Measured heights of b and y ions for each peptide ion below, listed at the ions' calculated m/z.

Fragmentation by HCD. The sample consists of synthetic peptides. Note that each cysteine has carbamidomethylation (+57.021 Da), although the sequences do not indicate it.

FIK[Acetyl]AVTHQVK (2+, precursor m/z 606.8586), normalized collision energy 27
147.113 330 "y1",
246.181 50 "y2",
261.160 260 "b2",
374.240 60 "y3",
431.265 520 "b3",
476.782 1000 "y8²⁺",
484.272 190 "b8²⁺",
502.302 160 "b4",
511.299 220 "y4",
533.324 340 "y9²⁺",
612.346 380 "y5",
711.415 340 "y6",
782.452 750 "y7",
952.557 890 "y8",
967.536 70 "b8",
1066.604 200 "b9"

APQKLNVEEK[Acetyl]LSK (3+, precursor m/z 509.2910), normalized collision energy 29
147.113 200 "y1",
169.097 200 "b2",
234.145 250 "y2",
347.229 150 "y3",
376.227 50 "b7²⁺",
437.748 100 "y7²⁺",
517.334 250 "y4",
538.335 50 "b5",
615.359 300 "y10²⁺",
646.377 650 "y5",
652.378 200 "b6",
679.388 450 "y11²⁺",
727.914 1000 "y12²⁺",
751.446 100 "b7",
775.420 800 "y6",
874.488 150 "y7",
988.531 150 "y8",
1101.615 150 "y9",
1229.710 50 "y10"

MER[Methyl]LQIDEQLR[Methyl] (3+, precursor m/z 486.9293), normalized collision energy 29
189.135 220 "y1",
261.090 20 "b2",
302.219 180 "y2",
336.679 120 "b5²⁺",
337.677 20 "y5²⁺",
394.219 160 "y6²⁺",
430.277 200 "y3",
431.207 30 "b3",
544.291 90 "b4",
559.320 310 "y4",
599.849 130 "y9²⁺",
664.370 400 "y10²⁺",
672.350 450 "b5",
674.347 1000 "y5",
785.434 30 "b6",
787.431 450 "y6",
900.461 30 "b7"

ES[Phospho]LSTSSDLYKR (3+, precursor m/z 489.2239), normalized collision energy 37
175.119 550 "y1",
233.642 40 "y3²⁺",
290.184 130 "y4²⁺",
297.048 40 "b2",
303.214 270 "y2",
347.698 90 "y5²⁺",
391.214 280 "y6²⁺",
434.730 480 "y7²⁺",
466.277 760 "y3",
485.254 300 "y8²⁺",
528.770 220 "y9²⁺",
579.361 680 "y4",
694.388 500 "y5",
781.420 730 "y6",
868.452 1000 "y7",
969.500 150 "y8",
1056.532 110 "y9"

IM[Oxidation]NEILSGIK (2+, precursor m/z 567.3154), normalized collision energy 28
147.113 170 "y1",
260.197 30 "y2",
261.127 270 "b2",
317.218 80 "y3",
375.170 60 "b3",
404.250 200 "y4",
504.212 110 "b4",
510.773 280 "y9²⁺",
517.334 240 "y5",
617.296 60 "b5",
630.419 200 "y6",
730.380 20 "b6",
759.461 120 "y7",
873.504 1000 "y8",
1020.539 210 "y9"

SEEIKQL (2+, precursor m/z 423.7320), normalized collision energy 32
132.102 220 "y1",
217.082 1000 "b2",
260.160 300 "y2",
346.124 350 "b3",
388.255 660 "y3",
459.209 70 "b4",
501.340 150 "y4",
630.382 200 "y5",
715.362 120 "b6"

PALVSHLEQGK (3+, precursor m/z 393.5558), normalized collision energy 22
147.113 150 "y1",
169.097 280 "b2",
204.134 70 "y2",
282.181 70 "b3",
303.174 160 "b6²⁺",
332.193 30 "y3",
356.193 100 "y6²⁺",
359.716 20 "b7²⁺",
399.709 220 "y7²⁺",
424.237 30 "b8²⁺",
449.243 340 "y8²⁺",
461.235 120 "y4",
468.282 20 "b5",
505.785 810 "y9²⁺",
516.777 30 "b10²⁺",
541.304 1000 "y10²⁺",
574.320 250 "y5",
605.341 70 "b6",
711.378 60 "y6",
798.410 190 "y7",
897.479 30 "y8"

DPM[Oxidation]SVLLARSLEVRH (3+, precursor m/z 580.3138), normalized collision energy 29
156.077 242 "y1",
213.087 106 "b2",
312.178 61 "y2",
360.122 151 "b3",
411.246 136 "y3",
447.154 91 "b4",
448.757 45 "y7²⁺",
484.275 197 "y8²⁺",
540.289 45 "y4",
540.817 394 "y9²⁺",
546.223 45 "b5",
597.359 1000 "y10²⁺",
646.893 364 "y11²⁺",
659.307 30 "b6",
690.410 1000 "y12²⁺",
740.405 30 "y6",
763.927 333 "y13²⁺"

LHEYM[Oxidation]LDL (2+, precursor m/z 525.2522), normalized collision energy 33
132.102 440 "y1",
247.129 420 "y2",
251.150 340 "b2",
345.649 350 "b5²⁺",
360.213 20 "y3",
380.193 460 "b3",
459.705 20 "b7²⁺",
543.256 630 "b4",
690.292 1000 "b5",
803.376 230 "b6",
918.403 380 "b7"